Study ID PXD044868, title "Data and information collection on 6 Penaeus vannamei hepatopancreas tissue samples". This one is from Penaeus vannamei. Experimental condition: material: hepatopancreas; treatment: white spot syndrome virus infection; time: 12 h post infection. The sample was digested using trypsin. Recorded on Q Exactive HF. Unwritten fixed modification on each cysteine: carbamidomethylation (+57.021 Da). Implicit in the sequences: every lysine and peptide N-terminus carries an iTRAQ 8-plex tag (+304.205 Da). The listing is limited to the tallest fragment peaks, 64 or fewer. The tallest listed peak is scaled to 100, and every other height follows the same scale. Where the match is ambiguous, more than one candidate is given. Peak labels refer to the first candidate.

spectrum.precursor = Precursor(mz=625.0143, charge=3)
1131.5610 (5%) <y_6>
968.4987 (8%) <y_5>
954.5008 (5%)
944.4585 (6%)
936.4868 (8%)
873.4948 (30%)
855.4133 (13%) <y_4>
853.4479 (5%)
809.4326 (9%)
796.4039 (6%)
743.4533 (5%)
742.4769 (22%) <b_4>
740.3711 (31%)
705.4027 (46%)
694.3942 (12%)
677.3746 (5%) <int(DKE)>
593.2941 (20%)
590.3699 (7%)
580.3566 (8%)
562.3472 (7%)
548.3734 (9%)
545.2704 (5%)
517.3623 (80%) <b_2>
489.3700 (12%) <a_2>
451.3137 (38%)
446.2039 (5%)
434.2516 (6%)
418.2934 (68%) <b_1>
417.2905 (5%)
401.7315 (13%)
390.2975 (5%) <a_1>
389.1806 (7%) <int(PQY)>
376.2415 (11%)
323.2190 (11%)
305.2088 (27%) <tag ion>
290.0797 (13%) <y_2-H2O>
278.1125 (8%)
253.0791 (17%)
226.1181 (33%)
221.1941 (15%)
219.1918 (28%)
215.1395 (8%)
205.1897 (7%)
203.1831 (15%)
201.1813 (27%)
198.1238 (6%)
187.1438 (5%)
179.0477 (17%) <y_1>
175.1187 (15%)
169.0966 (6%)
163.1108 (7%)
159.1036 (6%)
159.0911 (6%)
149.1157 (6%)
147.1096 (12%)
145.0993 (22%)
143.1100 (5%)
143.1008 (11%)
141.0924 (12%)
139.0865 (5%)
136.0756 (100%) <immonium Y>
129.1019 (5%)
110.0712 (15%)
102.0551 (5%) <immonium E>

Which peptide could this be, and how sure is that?
1. LVPQYLDKEC - near certain

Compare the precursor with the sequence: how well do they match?
Theory gives m/z 625.0165; the error is then -3.5 ppm.

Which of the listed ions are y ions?
y1, y4, y5 and y6.

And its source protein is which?
Aldehyde dehydrogenase family 3 member B1 (C7M84_003618, A0A3R7MAU3), residues 228 to 237 (other genes whose proteins hold it: 1).